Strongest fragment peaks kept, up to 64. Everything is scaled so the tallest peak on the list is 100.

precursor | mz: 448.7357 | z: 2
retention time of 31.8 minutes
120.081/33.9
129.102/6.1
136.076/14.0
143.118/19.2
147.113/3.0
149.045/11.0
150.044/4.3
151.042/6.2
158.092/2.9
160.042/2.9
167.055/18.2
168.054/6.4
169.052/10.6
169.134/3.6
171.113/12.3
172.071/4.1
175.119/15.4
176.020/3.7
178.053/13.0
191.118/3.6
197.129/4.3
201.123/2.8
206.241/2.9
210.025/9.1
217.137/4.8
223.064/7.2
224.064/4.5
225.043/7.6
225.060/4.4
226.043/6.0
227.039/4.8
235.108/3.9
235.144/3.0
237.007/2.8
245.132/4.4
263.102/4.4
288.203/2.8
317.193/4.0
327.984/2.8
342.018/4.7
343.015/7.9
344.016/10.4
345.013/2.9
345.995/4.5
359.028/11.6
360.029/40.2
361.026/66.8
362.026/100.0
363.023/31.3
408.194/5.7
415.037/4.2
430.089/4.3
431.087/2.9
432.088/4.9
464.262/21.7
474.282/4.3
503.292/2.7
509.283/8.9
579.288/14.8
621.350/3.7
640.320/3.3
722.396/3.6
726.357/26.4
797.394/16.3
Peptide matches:
1) VAFDFAAR | 99%
Modifications: none; Calculated mass: 895.4552 Da; Precursor mass error: +1.8 ppm; Explained intensity: 24%; Cleavages seen: 6 of 7; Measured neutral mass: 895.457 Da
Peak identities:
F immonium: 120.081
a2: 143.118
y1-NH3: 158.092
b2: 171.113
y1: 175.119
y3: 317.193
y4: 464.262
y5: 579.288
y6: 726.357
y7: 797.394

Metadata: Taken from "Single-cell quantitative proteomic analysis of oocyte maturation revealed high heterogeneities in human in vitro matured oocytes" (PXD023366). Sample origin: Homo sapiens. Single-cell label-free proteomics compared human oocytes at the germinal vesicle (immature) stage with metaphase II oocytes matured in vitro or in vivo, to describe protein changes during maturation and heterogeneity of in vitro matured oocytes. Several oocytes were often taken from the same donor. Recorded for this sample: material: oocyte (single cell); time: germinal vesicle stage; treatment: none (immature). The proteins underwent trypsin digestion. Which instrument and fragmentation? Q Exactive HF and HCD.